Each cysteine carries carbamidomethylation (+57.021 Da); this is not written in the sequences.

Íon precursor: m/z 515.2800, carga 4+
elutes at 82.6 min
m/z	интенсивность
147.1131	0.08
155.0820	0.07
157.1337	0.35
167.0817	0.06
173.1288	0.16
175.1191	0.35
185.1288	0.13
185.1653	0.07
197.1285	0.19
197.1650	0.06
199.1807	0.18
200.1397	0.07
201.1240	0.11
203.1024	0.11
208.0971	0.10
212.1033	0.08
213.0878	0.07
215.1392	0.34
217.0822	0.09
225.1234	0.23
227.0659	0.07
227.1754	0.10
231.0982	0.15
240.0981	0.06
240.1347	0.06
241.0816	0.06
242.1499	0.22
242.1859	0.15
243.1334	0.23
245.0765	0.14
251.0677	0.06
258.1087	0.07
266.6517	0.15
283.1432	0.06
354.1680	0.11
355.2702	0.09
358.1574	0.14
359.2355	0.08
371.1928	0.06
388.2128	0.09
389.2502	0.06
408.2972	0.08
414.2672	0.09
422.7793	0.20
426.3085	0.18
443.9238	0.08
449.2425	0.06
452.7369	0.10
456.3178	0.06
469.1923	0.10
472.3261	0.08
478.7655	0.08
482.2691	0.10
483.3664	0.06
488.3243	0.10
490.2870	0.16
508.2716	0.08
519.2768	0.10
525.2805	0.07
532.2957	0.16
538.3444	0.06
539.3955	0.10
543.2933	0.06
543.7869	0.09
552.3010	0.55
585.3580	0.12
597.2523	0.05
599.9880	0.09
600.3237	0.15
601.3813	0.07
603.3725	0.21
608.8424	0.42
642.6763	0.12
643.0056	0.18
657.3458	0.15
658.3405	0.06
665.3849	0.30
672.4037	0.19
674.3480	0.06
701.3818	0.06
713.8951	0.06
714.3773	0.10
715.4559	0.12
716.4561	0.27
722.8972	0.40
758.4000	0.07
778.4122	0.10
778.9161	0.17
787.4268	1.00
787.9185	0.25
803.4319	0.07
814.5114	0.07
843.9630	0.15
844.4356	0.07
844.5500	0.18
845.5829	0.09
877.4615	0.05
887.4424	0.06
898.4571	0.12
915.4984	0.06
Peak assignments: int(LA-CO) (157.1337), y1 (175.1191), int(LA) (185.1288), int(LL-CO) (199.1807), int(AK) (200.1397), int(EL-CO) (215.1392), int(ED-CO) (217.0822), b2-NH3 (225.1234), int(ED-H2O) (227.0659), int(LL) (227.1754), int(QE-H2O) (240.0981), b2 (242.1499), int(EL) (243.1334), int(ED) (245.0765), int(QE) (258.1087), y4++ (266.6517), b3-NH3 (354.1680), b3 (371.1928), y6++ (388.2128), int(LLAK) (426.3085), y11+++ (443.9238), y7++ (452.7369), y12+++ (482.2691), y8-NH3++ (508.2716), y13+++ (525.2805), y4 (532.2957), y9-H2O++ (543.2933), y9-NH3++ (543.7869), y9++ (552.3010), y10-NH3++ (600.3237), y10++ (608.8424), y11++ (665.3849), y12-H2O++ (713.8951), y12++ (722.8972), y13-H2O++ (778.4122), y13-H2O++ iso1 (778.9161), y13++ (787.4268), y14++ (843.9630), y7-NH3 (887.4424)
Interpretation: IQELEDLLAKEKDNSRR isolated at M+1
How sure: strong, 90%
Lower-ranked matches: none
Molecular formula: C86H149N27O31
Matched intensity: 54%
Cleavages seen: 11 of 16
Source protein: Lamin-B1 (LMNB1, P20700)
Measured neutral mass: 2057.091 Da (M+1 peak)

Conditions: The sample material stems from Homo sapiens. Conditions of this sample: material: colon mucosa biopsy (sigmoid); clinical group: ulcerative colitis (non-inflamed tissue); method: nanoLC C18, Q Exactive Plus, positive DDA, label-free. Cleavage enzyme: trypsin. MS2 fragmentation method: HCD.